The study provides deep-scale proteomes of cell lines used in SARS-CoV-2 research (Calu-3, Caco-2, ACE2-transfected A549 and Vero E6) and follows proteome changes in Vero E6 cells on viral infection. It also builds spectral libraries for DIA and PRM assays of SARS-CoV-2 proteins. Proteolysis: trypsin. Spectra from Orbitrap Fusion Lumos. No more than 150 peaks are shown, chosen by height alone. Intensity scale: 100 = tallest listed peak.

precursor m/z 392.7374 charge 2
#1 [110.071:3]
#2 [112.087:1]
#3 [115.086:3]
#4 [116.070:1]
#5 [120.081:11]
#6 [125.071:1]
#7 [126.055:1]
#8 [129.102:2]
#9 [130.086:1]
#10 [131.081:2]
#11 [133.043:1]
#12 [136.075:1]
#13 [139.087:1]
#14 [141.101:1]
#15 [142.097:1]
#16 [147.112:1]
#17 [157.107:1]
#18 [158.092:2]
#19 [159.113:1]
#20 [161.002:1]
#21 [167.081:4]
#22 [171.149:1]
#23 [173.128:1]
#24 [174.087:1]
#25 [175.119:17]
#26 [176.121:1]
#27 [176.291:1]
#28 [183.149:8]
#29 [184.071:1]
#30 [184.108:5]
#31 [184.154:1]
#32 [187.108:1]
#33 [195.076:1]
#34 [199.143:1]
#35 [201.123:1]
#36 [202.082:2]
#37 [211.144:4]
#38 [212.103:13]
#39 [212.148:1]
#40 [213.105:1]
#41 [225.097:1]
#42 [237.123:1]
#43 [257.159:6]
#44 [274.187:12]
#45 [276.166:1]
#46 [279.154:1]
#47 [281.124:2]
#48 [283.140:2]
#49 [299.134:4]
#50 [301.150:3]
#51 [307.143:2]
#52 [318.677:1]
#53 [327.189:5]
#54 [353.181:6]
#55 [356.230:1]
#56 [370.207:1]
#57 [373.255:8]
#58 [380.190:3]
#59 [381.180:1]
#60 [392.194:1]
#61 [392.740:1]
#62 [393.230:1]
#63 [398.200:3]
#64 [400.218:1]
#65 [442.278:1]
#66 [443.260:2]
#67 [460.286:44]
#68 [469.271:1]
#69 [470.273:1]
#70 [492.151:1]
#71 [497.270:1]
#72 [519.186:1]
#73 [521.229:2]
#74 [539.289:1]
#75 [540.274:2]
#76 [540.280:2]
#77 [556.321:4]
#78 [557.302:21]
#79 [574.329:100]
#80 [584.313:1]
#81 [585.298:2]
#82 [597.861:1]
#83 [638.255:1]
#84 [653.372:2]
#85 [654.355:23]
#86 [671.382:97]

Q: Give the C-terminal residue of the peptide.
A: Residue: arginine (R).

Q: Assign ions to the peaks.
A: y1 +R = 175.12; y2 +V = 274.19; y3 +V = 373.26; y4 +S = 460.29; y5 +N = 574.33; y6 +P = 671.38; b2 +LP = 211.14; y1-H2O = 157.11; y1-NH3 = 158.09; y2-NH3 = 257.16; y3-NH3 = 356.23; y4-H2O = 442.28; y4-NH3 = 443.26; y5-H2O = 556.32; y5-NH3 = 557.30; y5-NH3++ = 279.15; y6-H2O = 653.37; y6-NH3 = 654.36; y6-H2O++ = 327.19; a2 = 183.15; precursor++ = 392.74; int. SV-CO = 159.11; int. VV-CO = 171.15; int. NS-CO = 174.09; int. NS-H2O = 184.07; int. PN-CO = 184.11; int. SV = 187.11; int. VV = 199.14; int. NS = 202.08; int. PN = 212.10; int. PNS-H2O = 281.12; int. NSV-H2O = 283.14; int. PNS = 299.13; int. NSV = 301.15; int. PNSV = 398.20; int. NSVV = 400.22; int. PNSVV = 497.27; Imm-R-NH3 = 112.09; y1 iso1 = 176.12; a2 iso1 = 184.15; b2 iso1 = 212.15; int. PN iso1 = 213.11

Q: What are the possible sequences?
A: LPNSVVR [99%]

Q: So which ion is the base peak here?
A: Peak at m/z 574.329, assigned y5: the last 5 residues (NSVVR), charge 1+.